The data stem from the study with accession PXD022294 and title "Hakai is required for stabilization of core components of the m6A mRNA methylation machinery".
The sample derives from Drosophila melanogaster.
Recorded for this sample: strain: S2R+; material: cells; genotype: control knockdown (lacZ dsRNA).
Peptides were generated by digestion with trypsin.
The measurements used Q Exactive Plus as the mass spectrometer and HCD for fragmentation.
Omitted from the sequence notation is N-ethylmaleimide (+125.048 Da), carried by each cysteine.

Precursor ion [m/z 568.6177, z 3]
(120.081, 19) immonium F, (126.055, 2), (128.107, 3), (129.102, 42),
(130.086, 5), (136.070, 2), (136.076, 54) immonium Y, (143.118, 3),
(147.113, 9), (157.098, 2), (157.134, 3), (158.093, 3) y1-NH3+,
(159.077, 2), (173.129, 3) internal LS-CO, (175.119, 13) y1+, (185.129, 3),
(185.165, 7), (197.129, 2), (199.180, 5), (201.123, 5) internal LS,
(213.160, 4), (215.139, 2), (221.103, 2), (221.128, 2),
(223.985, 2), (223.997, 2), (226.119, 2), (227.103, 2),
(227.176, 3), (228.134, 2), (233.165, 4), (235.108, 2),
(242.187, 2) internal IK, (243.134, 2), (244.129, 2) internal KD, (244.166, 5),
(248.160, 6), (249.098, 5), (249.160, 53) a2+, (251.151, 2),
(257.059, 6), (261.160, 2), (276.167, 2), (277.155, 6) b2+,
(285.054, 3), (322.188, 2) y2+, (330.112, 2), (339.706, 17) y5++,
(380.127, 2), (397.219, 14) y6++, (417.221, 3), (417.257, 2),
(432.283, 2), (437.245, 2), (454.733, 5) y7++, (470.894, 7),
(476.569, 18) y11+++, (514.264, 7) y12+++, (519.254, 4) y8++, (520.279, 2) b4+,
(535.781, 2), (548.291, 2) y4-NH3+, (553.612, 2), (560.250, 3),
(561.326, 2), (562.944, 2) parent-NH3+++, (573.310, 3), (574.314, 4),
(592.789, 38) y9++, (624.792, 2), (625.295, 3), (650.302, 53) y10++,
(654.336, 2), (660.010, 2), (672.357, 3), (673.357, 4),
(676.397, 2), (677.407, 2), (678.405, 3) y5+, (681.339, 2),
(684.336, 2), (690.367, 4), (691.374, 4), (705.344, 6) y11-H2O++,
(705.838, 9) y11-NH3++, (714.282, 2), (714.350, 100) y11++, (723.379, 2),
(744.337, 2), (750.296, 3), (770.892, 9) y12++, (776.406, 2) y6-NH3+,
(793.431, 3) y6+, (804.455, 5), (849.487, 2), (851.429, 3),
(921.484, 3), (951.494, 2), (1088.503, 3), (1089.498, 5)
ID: YIKDFEDDLSRFR
Probability: 99%
Alternative assignments: none
Calculated monoisotopic mass: 1702.8315 Da
Precursor error: -0.1 ppm
Share of listed intensity explained: 65%
Backbone bonds with an ion: 10 of 12
Protein match: Eukaryotic translation initiation factor 3 subunit C (eIF3c, A1ZAX1)
Position in protein: 146-158
Measured neutral mass: 1702.831 Da
Order not shown by the fragments: L9-R11